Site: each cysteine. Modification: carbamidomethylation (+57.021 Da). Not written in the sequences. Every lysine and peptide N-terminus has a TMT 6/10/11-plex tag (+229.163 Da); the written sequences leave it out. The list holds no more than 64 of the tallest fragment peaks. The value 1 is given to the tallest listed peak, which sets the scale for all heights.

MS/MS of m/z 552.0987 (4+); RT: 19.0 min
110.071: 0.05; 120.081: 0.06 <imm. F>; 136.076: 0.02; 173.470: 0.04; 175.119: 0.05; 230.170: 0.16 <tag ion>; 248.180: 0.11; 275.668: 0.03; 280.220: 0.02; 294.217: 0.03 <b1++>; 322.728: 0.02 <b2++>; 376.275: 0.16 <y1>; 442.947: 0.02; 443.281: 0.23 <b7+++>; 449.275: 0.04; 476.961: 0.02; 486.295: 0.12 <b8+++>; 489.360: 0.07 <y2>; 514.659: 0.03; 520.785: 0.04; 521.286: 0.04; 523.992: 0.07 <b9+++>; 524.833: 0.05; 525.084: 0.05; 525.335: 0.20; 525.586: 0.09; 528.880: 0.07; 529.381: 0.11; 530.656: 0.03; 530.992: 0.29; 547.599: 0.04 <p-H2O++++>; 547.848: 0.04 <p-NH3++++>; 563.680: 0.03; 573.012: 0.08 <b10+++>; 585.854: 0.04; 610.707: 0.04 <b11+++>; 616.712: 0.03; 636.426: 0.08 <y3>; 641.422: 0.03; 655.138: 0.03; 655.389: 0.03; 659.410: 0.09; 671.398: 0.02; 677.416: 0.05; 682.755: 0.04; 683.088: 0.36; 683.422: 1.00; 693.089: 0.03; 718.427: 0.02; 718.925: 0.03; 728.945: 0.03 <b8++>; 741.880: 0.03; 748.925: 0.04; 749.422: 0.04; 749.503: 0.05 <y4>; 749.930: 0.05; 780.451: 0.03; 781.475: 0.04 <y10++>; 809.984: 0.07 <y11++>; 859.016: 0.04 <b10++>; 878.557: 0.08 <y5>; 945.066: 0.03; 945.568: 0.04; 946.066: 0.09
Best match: KGPGGKDELFIK, 99%
Molecular formula: C91[13C]16H177N19[15N]4O25; Theoretical neutral mass: 2204.3704 Da; Bonds covered: 7 of 11; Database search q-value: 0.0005; Protein match: RNA polymerase II subunit B1 CTD phosphatase RPAP2 homolog (CTHT_0037780, G0S870); Observed mass: 2204.366 Da; Residues whose order the peaks leave open: P3-D7

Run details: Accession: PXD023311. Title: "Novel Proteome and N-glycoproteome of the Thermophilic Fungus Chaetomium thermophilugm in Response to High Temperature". The biological source of the sample is Thermochaetoides thermophila. Sample conditions: strain: CGMCC 3.17990; material: mycelium; medium: CCM medium; time: 3 days growth; temperature: 30, 50 and 55 °C mixed in one TMT set; fraction: 16. The peptides result from digestion with trypsin. Fragmentation: HCD; instrument: Q Exactive Plus.